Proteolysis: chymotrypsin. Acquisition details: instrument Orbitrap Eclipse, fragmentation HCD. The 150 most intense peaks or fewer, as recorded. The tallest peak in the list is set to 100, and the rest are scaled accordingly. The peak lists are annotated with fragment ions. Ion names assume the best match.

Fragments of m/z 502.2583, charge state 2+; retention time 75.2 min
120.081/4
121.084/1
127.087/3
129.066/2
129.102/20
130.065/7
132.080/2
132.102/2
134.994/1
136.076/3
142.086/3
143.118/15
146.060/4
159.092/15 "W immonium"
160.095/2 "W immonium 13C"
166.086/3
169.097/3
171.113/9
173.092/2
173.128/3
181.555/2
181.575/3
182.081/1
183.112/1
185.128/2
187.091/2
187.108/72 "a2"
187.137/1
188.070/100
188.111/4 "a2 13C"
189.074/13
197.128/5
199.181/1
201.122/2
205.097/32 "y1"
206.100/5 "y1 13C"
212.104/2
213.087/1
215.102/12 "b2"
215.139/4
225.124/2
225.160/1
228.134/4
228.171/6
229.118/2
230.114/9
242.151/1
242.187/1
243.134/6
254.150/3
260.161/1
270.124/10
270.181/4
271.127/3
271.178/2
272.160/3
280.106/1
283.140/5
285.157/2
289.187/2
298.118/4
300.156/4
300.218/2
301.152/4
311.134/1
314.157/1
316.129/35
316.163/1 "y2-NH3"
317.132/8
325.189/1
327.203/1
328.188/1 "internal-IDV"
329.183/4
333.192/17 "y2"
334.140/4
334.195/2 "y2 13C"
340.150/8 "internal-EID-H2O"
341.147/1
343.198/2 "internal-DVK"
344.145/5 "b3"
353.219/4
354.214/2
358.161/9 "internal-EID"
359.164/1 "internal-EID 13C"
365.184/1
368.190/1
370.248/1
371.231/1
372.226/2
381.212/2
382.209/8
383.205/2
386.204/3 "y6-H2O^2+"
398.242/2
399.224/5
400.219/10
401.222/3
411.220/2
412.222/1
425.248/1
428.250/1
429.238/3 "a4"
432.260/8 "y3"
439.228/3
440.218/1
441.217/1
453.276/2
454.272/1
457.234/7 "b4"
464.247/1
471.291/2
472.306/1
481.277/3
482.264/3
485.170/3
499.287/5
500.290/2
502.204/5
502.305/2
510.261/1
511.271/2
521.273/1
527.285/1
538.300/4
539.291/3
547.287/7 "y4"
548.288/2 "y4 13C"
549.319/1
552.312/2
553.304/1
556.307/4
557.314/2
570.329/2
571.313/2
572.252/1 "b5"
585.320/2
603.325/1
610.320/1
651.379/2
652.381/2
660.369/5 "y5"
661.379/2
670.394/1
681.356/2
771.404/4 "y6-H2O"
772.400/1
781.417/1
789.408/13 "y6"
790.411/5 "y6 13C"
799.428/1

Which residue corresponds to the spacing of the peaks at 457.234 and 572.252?
They sit 115.018 apart, and that matches aspartate (D) (residue mass 115.027).

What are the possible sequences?
DVEIDVKW, 0.99

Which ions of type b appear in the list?
b2, b3, b4 and b5.

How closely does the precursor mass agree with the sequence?
Using the theoretical m/z of 502.2584, one obtains an error of -0.2 ppm.

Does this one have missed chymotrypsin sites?
No missed cleavages.